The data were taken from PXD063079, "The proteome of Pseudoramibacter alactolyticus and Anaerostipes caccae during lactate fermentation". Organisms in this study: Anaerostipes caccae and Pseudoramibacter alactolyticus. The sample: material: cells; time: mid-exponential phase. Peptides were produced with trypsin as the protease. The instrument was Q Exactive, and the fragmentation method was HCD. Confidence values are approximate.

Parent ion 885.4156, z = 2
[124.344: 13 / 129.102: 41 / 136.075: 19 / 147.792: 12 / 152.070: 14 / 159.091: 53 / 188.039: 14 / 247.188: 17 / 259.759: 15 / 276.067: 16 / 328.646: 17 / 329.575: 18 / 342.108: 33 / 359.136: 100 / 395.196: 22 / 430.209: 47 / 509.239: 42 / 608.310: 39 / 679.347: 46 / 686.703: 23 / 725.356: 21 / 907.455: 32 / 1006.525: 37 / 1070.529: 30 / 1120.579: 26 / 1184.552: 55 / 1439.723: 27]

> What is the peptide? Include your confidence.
{"WGDVQNYDLAVNM[Oxidation]TK": "99%"}

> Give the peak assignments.
395.196 y3; 509.239 y4; 608.310 y5; 679.347 y6; 907.455 y8; 1070.529 y9; 1184.552 y10; 359.136 b3; 129.102 y1-H2O; 1006.525 y9-CH4SO; 136.075 Y immonium; 159.091 W immonium

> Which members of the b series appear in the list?
b3.

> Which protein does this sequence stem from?
Cytidylate kinase (ANACAC_00425, B0MA51, Anaerostipes caccae), residues 167 to 181.

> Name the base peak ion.
m/z 359.136 is labelled b3, which refers to the first 3 residues (WGD), charge 1+.

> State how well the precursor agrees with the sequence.
Error in ppm: +4.3 (calculated m/z 885.4118).